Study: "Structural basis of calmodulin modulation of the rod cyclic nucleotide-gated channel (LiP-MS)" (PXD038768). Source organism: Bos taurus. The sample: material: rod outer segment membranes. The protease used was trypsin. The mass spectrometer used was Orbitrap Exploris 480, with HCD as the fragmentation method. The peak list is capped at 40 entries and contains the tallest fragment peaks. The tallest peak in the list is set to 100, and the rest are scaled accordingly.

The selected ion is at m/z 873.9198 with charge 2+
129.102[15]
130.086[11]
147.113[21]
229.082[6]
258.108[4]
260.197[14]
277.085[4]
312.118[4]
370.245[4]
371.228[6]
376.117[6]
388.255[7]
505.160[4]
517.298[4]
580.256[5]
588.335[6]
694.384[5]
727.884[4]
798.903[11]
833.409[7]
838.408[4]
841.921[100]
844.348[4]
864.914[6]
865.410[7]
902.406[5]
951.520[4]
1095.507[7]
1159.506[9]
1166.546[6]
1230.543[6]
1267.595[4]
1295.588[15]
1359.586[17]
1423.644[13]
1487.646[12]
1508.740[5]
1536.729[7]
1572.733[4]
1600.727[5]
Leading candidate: [+42.0106]-GEM[+15.9949]EQLRQEAEQLK
Estimated confidence: 0.99
Mods: acetylation on the N-terminus and oxidation on M3; Elemental formula: C71H119N21O28S; Calculated mass: 1745.8254 Da; Precursor mass error: -0.2 ppm; Matched intensity: 88%; Bonds covered: 9 of 13; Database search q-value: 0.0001; Species: Bos taurus; Order taken from the database: G1-E2, Q5-R7, Q8-E9
Annotation:
y1-H2O 129.102
y1-NH3 130.086
y1 147.113
b2 229.082
int(EQ) 258.108
y2 260.197
int(EM[+15.9949]) 277.085
b3-CH4SO 312.118
y3-H2O 370.245
y3-NH3 371.228
b3 376.117
y3 388.255
b4 505.160
y4 517.298
b9^2 580.256
y5 588.335
b7-CH4SO 838.408
precursor-CH4SO^2 841.921
precursor-H2O^2 864.914
precursor-NH3^2 865.410
b7 902.406
b9-CH4SO 1095.507
b9 1159.506
b10-CH4SO 1166.546
b10 1230.543
b11-CH4SO 1295.588
b11 1359.586
b12-CH4SO 1423.644
b12 1487.646
b13-CH4SO 1536.729
a13 1572.733
b13 1600.727